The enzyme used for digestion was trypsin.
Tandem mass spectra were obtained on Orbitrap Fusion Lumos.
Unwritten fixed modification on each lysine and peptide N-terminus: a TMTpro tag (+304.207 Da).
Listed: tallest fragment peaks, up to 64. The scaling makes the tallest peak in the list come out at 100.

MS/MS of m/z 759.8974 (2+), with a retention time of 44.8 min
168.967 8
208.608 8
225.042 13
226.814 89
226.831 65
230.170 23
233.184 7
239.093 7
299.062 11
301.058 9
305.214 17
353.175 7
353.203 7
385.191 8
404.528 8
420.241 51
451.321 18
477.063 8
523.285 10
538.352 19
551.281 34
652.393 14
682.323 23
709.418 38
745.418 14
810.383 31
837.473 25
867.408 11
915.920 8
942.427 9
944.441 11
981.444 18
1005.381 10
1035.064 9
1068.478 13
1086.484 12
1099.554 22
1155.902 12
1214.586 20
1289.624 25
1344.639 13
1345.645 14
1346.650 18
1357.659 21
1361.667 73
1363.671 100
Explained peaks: 451.321 -> y1 +K, 538.352 -> y2 +S, 652.393 -> y3 +N, 709.418 -> y4 +G, 837.473 -> y5 +Q, 1099.554 -> y7 +MM, 420.241 -> b1 +D, 551.281 -> b2 +M, 682.323 -> b3 +M, 810.383 -> b4 +Q, 867.408 -> b5 +G, 981.444 -> b6 +N, 1068.478 -> b7 +S, 523.285 -> a2, 305.214 -> intact tag
Candidates:
#1 DMMQGNSK: 99%
Modifications: only the fixed ones | Molecular formula: C50[13C]14H109N13[15N]4O20S2 | Error: -1.6 ppm | Backbone bonds with an ion: 7 of 7 | Residues the ladder does not order: none